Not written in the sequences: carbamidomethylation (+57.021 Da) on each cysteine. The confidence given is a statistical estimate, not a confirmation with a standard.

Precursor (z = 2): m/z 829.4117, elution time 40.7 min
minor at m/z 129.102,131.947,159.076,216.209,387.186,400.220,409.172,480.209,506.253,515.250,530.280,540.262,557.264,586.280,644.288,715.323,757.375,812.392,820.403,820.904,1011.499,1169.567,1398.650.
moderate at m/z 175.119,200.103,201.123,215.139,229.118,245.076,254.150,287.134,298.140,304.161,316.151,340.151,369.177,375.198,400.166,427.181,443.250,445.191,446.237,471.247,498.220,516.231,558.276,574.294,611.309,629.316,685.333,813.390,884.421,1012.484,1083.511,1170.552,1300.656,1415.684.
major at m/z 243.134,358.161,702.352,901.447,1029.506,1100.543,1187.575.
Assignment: IEDLSAQAQQQAAER
Estimated confidence: almost certain
Modifications: none
Molecular formula: C67H112N22O27
Theoretical neutral mass: 1656.8067 Da
Precursor error: +1.3 ppm
Cleavages seen: 12 of 14
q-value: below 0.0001
Source protein: NAC-A/B domain-containing protein (Esi_0282_0008, D7FUX7)
Location: 105-119
Organism: Ectocarpus siliculosus
Precursor neutral mass: 1656.809 Da
Order taken from the database: I1-E2, A8-Q9
Annotated peaks: b3 358.161, y8 901.447, y11 1187.575, y9 1029.506, y10 1100.543, y6 702.352, b2 243.134, y1 175.119, a2 215.139, y4 446.237, y5 574.294, y3 375.198, y13 1415.684, a4 443.250, y9-NH3 1012.484, y2 304.161, internal LS 201.123, y11-NH3 1170.552, b4 471.247, internal ED 245.076, b5 558.276, internal EDLS 445.191, y12 1300.656, internal DL 229.118, internal DLS 316.151, y7-NH3 813.390, b6 629.316, y2-NH3 287.134, internal DLS-H2O 298.140, y6-NH3 685.333, b6-H2O 611.309, y10-NH3 1083.511, y8-NH3 884.421, b3-H2O 340.151, internal AQ 200.103, b7 757.375, b5-H2O 540.262, y5-NH3 557.264, y11-H2O 1169.567, y9-H2O(2+) 506.253, prec-NH3(2+) 820.904, a5 530.280, internal SA 159.076, y13-NH3 1398.650, internal DLSA 387.186, prec-H2O(2+) 820.403, internal LSAQ 400.220, y9-H2O 1011.499

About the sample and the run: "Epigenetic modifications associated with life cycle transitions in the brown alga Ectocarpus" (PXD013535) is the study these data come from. The sample was sourced from Ectocarpus siliculosus. The sample: strain: Ec32; material: histones from isolated nuclei; extract: acid-extracted histones, SDS-PAGE gel band, protease digest. The sample was digested using trypsin. Instrument used: Q Exactive HF-X. Fragmentation used: HCD.